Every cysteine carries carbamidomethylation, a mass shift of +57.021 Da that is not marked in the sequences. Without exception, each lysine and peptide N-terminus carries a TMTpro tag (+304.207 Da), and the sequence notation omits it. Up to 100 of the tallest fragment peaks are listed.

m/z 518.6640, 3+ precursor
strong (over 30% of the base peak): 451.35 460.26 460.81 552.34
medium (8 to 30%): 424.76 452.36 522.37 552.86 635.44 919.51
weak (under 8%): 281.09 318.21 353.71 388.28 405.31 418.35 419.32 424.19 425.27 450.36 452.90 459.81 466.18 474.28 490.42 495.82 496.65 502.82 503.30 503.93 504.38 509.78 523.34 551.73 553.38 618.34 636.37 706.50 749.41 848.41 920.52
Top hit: TTEIVALAK
Estimated probability: 99%
Next best: none in contention
Modifications: only the fixed ones
Theoretical neutral mass: 1552.9685 Da
Explained intensity: 54%
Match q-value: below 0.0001
Source protein: 5-methyltetrahydropteroyltriglutamate--homocysteine methyltransferase (metE, A0A291QLD3)
Location: 365-373
Species: Streptomyces formicae
Neutral mass: 1552.970 Da
Order taken from the database: T1-E3
What each peak is: 451.35 is y1 | 522.37 is y2 | 635.44 is y3 | 318.21 is y3++ | 706.50 is y4 | 353.71 is y4++ | 459.81 is y6++ | 749.41 is b4 | 848.41 is b5 | 424.76 is b5++ | 919.51 is b6 | 552.34 is b8++ | 504.38 is y2-H2O | 452.36 is y1 isotope | 523.34 is y2 isotope | 920.52 is b6 isotope

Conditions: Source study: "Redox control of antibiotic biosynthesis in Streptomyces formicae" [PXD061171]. In terms of species, the sample is from Streptomyces formicae. Sample details: material: whole-cell biomass; medium: SFM agar; time: 5 days growth. Proteolysis was carried out with trypsin. Mass spectrometer Orbitrap Eclipse, fragmentation CID. MS2 resolution: low (0.5 m/z tolerance).